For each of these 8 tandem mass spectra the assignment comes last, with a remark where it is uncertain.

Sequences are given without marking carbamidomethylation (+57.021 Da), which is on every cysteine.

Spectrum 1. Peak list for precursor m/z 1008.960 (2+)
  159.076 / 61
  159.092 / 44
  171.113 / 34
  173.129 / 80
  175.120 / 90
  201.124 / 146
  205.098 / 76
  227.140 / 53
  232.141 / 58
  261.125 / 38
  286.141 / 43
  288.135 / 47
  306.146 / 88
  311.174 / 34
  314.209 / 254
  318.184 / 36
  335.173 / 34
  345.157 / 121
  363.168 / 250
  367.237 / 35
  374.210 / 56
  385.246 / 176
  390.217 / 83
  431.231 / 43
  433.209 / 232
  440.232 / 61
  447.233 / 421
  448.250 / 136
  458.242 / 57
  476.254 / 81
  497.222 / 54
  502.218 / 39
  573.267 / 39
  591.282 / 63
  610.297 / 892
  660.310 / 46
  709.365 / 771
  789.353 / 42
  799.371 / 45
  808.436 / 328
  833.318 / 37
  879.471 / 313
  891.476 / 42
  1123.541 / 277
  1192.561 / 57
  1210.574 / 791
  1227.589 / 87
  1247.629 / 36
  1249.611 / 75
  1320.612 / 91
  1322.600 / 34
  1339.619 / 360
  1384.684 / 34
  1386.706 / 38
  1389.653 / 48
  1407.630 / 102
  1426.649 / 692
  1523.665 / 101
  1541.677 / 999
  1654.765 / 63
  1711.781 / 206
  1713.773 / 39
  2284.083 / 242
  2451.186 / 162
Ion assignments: 799.371 -> y7; 1320.612 -> y11; 1407.630 -> y12 +S; 497.222 -> b4; 610.297 -> b5 +L
Ranked matches:
- MDIHLSTCFIAVDDHDK | 90%
Mods: only the fixed ones
Chemical formula: C86H133N23O29S2
Bond coverage: 4 of 16

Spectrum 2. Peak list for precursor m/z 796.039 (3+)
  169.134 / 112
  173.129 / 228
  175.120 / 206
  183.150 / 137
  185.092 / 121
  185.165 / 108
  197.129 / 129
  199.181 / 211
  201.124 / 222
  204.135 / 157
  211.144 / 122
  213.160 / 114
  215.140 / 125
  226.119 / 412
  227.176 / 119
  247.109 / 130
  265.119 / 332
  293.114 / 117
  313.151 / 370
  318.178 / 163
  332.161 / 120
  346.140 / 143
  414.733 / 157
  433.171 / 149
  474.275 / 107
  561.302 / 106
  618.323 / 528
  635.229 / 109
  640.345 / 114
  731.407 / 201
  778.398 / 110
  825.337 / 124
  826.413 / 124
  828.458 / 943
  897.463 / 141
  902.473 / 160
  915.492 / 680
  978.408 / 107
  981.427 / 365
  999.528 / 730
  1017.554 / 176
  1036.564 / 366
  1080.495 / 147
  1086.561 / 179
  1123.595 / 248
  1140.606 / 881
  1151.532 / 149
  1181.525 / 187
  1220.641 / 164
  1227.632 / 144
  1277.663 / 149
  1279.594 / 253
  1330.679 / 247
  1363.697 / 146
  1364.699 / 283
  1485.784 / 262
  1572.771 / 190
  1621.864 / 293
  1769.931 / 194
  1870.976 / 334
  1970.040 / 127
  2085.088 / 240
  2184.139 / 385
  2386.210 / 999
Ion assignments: 204.135 -> y2 +GK; 318.178 -> y3 +N; 561.302 -> y6 +SGV; 618.323 -> y7 +G; 731.407 -> y8 +L; 828.458 -> y9 +P; 414.733 -> y9++; 915.492 -> y10 +S; 1140.606 -> y12 +PQ; 1227.632 -> y13 +S; 293.114 -> b2 +EY; 346.140 -> b3-H2O; 433.171 -> b4-H2O; 635.229 -> b6-H2O; 978.408 -> b9-H2O; 265.119 -> a2; 313.151 -> internal SPQ
Ranked matches:
- EYASSDIETYSPQSPLGSGVNGK | 99%
Mods: none
Chemical formula: C102H156N26O40
Bond coverage: 10 of 22

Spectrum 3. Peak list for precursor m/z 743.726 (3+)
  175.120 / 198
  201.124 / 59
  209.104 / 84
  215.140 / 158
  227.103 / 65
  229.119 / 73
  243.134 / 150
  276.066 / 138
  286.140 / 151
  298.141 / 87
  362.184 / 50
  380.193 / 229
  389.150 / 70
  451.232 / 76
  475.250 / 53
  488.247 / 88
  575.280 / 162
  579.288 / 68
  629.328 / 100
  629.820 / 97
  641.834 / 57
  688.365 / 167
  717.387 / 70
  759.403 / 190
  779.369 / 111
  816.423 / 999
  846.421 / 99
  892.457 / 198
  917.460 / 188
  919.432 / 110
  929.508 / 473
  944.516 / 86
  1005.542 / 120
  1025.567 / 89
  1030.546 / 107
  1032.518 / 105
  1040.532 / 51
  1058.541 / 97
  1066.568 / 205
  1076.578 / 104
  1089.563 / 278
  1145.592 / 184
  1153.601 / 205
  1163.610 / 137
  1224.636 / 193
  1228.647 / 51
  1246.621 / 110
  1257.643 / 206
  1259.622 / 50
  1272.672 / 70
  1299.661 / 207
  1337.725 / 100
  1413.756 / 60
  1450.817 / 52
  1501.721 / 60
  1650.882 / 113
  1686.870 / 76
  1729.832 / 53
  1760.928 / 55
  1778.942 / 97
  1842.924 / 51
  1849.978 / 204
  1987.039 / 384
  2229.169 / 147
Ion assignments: 175.120 -> y1 +R; 488.247 -> y4 +PTD; 575.280 -> y5 +S; 688.365 -> y6 +L; 759.403 -> y7 +A; 816.423 -> y8 +G; 929.508 -> y9 +L; 1066.568 -> y10 +H; 1153.601 -> y11 +S; 1224.636 -> y12 +A; 1337.725 -> y13 +L; 1450.817 -> y14 +L; 1650.882 -> y16 +AE; 1778.942 -> y17 +Q; 1849.978 -> y18 +A; 1987.039 -> y19 +H; 1058.541 -> y20++ +E; 243.134 -> b2 +LE; 380.193 -> b3 +H; 451.232 -> b4 +A; 579.288 -> b5 +Q; 779.369 -> b7 +AE; 892.457 -> b8 +L; 1005.542 -> b9 +L; 1076.578 -> b10 +A; 1163.610 -> b11 +S; 1413.756 -> b13 +HL; 717.387 -> y14-NH3++; 1760.928 -> y17-H2O; 362.184 -> b3-H2O; 1145.592 -> b11-H2O; 641.834 -> b12-H2O++; 215.140 -> a2; 2229.169 -> precursor; 201.124 -> internal LS; 209.104 -> internal HA; 286.140 -> internal SPT
Ranked matches:
- LEHAQAELLASHLGALSPTDR | 99%
Mods: none
Chemical formula: C96H157N29O32
Bond coverage: 17 of 20

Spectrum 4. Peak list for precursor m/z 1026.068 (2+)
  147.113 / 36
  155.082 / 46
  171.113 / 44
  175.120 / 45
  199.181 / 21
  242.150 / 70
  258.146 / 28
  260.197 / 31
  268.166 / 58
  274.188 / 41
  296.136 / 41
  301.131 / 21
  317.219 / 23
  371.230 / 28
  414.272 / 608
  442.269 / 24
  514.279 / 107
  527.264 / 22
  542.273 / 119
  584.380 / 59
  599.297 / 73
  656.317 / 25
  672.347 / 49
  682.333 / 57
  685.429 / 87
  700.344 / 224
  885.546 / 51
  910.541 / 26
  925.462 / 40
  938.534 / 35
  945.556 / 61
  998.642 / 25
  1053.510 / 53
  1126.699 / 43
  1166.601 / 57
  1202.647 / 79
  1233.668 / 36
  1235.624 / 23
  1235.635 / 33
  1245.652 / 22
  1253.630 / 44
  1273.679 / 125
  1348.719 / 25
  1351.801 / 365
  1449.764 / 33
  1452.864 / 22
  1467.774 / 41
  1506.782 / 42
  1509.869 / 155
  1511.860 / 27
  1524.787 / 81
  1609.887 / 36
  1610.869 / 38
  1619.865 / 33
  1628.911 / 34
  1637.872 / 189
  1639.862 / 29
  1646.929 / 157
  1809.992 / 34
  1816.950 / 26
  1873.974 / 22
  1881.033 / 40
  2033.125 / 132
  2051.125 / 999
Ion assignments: 147.113 -> y1 +K; 260.197 -> y2 +L; 317.219 -> y3 +G; 414.272 -> y4 +P; 584.380 -> y6 +GL; 685.429 -> y7 +T; 885.546 -> y9 +SI; 998.642 -> y10 +L; 1126.699 -> y12 +GA; 1351.801 -> y14 +PQ; 1452.864 -> y15 +T; 1509.869 -> y16 +G; 1646.929 -> y17 +H; 1809.992 -> y18 +Y; 1881.033 -> y19 +A; 171.113 -> b2 +AV; 242.150 -> b3 +A; 542.273 -> b5 +YH; 599.297 -> b6 +G; 700.344 -> b7 +T; 925.462 -> b9 +PQ; 1053.510 -> b11 +GA; 527.264 -> b11++; 1166.601 -> b12 +L; 1253.630 -> b13 +S; 1467.774 -> b15 +IT; 1524.787 -> b16 +G; 1637.872 -> b17 +L; 1628.911 -> y17-H2O; 682.333 -> b7-H2O; 1235.624 -> b13-H2O; 1348.719 -> b14-H2O; 1449.764 -> b15-H2O; 1506.782 -> b16-H2O; 1619.865 -> b17-H2O; 514.279 -> a5; 672.347 -> a7; 1609.887 -> a17; 2051.125 -> precursor; 155.082 -> internal PG; 268.166 -> internal GLP; 296.136 -> internal HGT; 301.131 -> internal YH
Ranked matches:
- AVAYHGTPQGALSITGLPGLK | 99%
Mods: none
Chemical formula: C93H151N25O27
Bond coverage: 17 of 20

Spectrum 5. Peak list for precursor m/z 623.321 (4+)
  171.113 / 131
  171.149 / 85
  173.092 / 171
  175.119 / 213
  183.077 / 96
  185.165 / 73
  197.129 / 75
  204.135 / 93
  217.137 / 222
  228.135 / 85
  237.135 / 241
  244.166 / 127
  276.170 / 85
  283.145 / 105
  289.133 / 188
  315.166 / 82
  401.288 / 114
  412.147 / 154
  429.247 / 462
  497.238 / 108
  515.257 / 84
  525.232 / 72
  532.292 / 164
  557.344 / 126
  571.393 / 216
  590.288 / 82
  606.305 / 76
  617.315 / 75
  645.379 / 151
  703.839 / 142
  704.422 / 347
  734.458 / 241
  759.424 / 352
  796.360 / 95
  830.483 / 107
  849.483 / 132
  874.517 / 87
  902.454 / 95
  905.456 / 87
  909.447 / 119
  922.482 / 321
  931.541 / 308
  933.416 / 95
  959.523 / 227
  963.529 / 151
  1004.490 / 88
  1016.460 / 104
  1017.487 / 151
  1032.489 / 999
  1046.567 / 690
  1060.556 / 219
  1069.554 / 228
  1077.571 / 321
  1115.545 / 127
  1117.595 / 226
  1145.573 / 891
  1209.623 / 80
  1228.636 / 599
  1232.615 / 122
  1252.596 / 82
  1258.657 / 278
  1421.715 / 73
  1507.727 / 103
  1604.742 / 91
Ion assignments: 244.166 -> y2 +PK; 532.292 -> y4 +CK; 645.379 -> y5 +I; 759.424 -> y6 +N; 922.482 -> y7 +Y; 1069.554 -> y8 +F; 1232.615 -> y9 +Y; 237.135 -> b2 +VH; 617.315 -> b6; 1032.489 -> b11; 1145.573 -> b12 +L; 1258.657 -> b13 +L; 1421.715 -> b14 +Y; 905.456 -> y7-NH3; 1115.545 -> b20-NH3++; 1004.490 -> a11
Ranked matches:
- VHVSGHASAGELLYFYNICKPK | 99%
Mods: only the fixed ones
Chemical formula: C114H172N30O31S
Bond coverage: 11 of 21

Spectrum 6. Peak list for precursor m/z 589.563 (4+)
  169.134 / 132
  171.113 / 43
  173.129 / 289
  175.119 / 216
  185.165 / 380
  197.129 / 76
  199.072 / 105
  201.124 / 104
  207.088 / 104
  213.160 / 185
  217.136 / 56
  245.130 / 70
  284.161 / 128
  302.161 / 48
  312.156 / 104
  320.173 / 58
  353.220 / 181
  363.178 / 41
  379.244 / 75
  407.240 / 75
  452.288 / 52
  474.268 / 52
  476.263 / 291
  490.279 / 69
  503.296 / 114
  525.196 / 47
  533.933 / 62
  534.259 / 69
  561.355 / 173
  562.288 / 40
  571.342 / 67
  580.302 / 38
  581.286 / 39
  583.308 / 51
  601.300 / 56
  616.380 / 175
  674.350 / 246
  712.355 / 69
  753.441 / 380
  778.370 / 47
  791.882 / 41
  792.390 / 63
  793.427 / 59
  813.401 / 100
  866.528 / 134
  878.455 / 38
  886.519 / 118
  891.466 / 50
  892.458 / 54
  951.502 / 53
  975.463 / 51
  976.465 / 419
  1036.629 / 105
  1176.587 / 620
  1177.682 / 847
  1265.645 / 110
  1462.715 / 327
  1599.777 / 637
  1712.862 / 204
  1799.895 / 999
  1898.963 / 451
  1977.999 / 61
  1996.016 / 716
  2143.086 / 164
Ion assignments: 175.119 -> y1 +R; 878.455 -> y8; 674.350 -> y12++; 1462.715 -> y13 +D; 1599.777 -> y14 +H; 533.933 -> y14+++; 1712.862 -> y15 +I; 1799.895 -> y16 +S; 1898.963 -> y17 +V; 1996.016 -> y18 +P; 2143.086 -> y19 +F; 213.160 -> b2 +IV; 791.882 -> y14-NH3++; 1977.999 -> y18-H2O; 185.165 -> a2; 169.134 -> internal PV-CO; 173.129 -> internal SI-CO; 197.129 -> internal PV; 201.124 -> internal SI; 217.136 -> internal FP-CO; 245.130 -> internal FP; 284.161 -> internal PVS; 792.390 -> y14-NH3++ 13C
Ranked matches:
- IVFPVSIHDAQNRGQSFGQVR | 99%
Mods: none
Chemical formula: C104H163N33O30
Bond coverage: 10 of 20

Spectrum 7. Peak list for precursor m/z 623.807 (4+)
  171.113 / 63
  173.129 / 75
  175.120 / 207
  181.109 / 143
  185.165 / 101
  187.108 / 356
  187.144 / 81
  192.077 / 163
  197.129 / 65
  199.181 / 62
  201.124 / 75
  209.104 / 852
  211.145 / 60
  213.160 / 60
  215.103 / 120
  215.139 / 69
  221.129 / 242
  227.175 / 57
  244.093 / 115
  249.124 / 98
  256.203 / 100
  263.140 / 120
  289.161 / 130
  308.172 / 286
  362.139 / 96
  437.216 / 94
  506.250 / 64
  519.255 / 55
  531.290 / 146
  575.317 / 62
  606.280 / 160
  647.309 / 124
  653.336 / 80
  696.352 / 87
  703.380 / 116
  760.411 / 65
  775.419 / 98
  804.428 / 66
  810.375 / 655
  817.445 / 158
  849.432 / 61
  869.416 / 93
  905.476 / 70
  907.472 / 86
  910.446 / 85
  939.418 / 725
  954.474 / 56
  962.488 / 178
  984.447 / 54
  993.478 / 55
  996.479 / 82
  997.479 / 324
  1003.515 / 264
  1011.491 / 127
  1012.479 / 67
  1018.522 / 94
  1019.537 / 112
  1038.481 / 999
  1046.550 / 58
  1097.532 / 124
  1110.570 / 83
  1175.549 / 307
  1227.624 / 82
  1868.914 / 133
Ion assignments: 653.336 -> y7; 954.474 -> y10 +TEA; 1011.491 -> y11 +G; 506.250 -> y11++; 1110.570 -> y12 +V; 215.103 -> b2 +DV; 984.447 -> b10; 221.129 -> y5-H2O++; 993.478 -> y11-H2O; 696.352 -> y15-H2O++; 647.309 -> b13-H2O++; 187.108 -> a2
Ranked matches:
- DVTDGRGPDAVIDAVGTEAHGSPAGK | 60%

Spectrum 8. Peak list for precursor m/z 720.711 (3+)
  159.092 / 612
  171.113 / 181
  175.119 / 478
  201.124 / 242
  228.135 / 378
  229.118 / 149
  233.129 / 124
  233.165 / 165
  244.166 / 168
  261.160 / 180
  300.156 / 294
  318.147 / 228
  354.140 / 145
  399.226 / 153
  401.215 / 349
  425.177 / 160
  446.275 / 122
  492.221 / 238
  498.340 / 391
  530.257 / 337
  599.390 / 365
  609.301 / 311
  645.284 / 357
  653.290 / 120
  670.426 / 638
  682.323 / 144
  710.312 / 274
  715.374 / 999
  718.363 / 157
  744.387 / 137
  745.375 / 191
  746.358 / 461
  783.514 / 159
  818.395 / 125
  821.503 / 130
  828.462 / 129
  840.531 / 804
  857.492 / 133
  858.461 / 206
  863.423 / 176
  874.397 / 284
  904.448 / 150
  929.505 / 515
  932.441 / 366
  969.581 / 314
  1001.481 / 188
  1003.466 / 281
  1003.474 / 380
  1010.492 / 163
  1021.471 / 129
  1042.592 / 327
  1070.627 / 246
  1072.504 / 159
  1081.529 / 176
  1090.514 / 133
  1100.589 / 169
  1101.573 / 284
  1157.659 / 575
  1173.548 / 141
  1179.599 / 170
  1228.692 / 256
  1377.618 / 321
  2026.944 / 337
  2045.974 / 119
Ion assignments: 175.119 -> y1 +R; 498.340 -> y4 +PLL; 599.390 -> y5 +T; 670.426 -> y6 +A; 783.514 -> y7 +L; 840.531 -> y8 +G; 969.581 -> y9 +E; 1070.627 -> y10 +T; 1157.659 -> y11 +S; 1228.692 -> y12 +A; 354.140 -> b3 +DTH; 425.177 -> b4 +A; 609.301 -> b6 +LA; 746.358 -> b7 +H; 932.441 -> b8 +W; 1003.474 -> b9 +A; 1090.514 -> b10 +S; 1377.618 -> b13 +TEG; 1072.504 -> b10-H2O; 1173.548 -> b11-H2O; 718.363 -> a7; 904.448 -> a8; 171.113 -> internal GL; 300.156 -> internal EGL; 159.092 -> imm(W)
Ranked matches:
- DTHALAHWASTEGLATPLLR | 99%
Mods: none
Chemical formula: C96H150N28O29
Bond coverage: 14 of 19

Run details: This sample is of Streptomyces rimosus subsp. rimosus origin. Peptides were produced with trypsin as the protease. Instrument | Q Exactive HF. Multiply charged fragments may be listed at their singly charged m/z, since the data were charge-deconvoluted.